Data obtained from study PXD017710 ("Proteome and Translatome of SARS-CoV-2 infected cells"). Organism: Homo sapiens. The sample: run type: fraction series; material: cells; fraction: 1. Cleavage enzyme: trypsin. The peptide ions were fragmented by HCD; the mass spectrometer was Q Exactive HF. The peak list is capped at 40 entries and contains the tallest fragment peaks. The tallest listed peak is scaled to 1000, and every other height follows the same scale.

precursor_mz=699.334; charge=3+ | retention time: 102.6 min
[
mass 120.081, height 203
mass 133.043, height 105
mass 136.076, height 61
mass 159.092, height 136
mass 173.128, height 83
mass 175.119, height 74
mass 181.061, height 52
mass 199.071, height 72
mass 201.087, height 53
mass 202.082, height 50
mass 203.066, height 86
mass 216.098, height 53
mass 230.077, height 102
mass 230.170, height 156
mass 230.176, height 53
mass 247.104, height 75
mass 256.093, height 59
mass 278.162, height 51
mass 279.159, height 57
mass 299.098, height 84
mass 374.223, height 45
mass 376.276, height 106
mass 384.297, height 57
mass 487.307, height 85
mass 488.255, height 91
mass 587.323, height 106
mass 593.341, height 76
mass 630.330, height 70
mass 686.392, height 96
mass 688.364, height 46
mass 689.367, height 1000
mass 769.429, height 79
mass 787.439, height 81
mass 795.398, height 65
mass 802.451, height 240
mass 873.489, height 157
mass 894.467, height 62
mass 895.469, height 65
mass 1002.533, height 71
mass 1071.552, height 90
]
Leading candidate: [+229.1629]-SGLSDLAESLTNDNETNS (confidence 90%)
Modifications: a TMT 6/10/11-plex tag on the N-terminus | Theoretical neutral mass: 2094.9756 Da | Bonds covered: 6 of 17
Matched peaks: 374.223 [b2+] | 487.307 [b3+] | 689.367 [b5+] | 802.451 [b6+] | 873.489 [b7+] | 1002.533 [b8+] | 202.082 [y2-H2O+] | 203.066 [y2-NH3+] | 1071.552 [b9-H2O+] | 201.087 [internal-AE] | 216.098 [internal-TN] | 230.077 [internal-ND] | 230.170 [cleaved tag]